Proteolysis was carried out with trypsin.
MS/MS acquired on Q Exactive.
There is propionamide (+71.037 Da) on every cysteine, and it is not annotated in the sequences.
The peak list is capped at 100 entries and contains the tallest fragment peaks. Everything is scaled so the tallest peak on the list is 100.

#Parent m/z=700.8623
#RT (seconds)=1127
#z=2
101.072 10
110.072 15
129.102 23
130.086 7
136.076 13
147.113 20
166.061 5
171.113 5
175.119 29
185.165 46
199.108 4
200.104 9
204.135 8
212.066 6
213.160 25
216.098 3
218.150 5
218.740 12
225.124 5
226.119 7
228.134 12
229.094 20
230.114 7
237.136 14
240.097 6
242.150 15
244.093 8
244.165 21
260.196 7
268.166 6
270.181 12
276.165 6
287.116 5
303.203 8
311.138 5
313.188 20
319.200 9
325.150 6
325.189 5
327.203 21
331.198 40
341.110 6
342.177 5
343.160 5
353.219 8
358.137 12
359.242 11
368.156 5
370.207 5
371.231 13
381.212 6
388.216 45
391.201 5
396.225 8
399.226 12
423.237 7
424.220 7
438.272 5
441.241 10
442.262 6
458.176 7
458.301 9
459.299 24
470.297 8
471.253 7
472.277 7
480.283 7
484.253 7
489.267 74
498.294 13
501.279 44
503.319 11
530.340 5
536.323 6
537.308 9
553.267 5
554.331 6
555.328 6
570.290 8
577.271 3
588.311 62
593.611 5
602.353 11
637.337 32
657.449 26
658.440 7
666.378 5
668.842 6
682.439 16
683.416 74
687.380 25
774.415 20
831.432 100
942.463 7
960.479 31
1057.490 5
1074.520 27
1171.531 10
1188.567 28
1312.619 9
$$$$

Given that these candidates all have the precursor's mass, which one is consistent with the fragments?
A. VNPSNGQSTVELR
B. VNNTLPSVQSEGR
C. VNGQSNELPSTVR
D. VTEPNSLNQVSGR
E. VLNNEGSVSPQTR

Answer: E
Number of matched b and y ions: 1 for A, 1 for B, 1 for C, 1 for D and 14 for E.

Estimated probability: 99%
Ion assignments: 175.119 is y1; 276.165 is y2; 501.279 is y4; 588.311 is y5; 687.380 is y6; 774.415 is y7; 831.432 is y8; 960.479 is y9; 1074.520 is y10; 1188.567 is y11; 213.160 is b2; 327.203 is b3; 441.241 is b4; 570.290 is b5; 484.253 is y4-NH3; 942.463 is y9-H2O; 1057.490 is y10-NH3; 1171.531 is y11-NH3; 423.237 is b4-H2O; 424.220 is b4-NH3; 553.267 is b5-NH3; 185.165 is a2; 342.177 is int. LNN; 358.137 is int. NNE; 101.072 is imm(Q)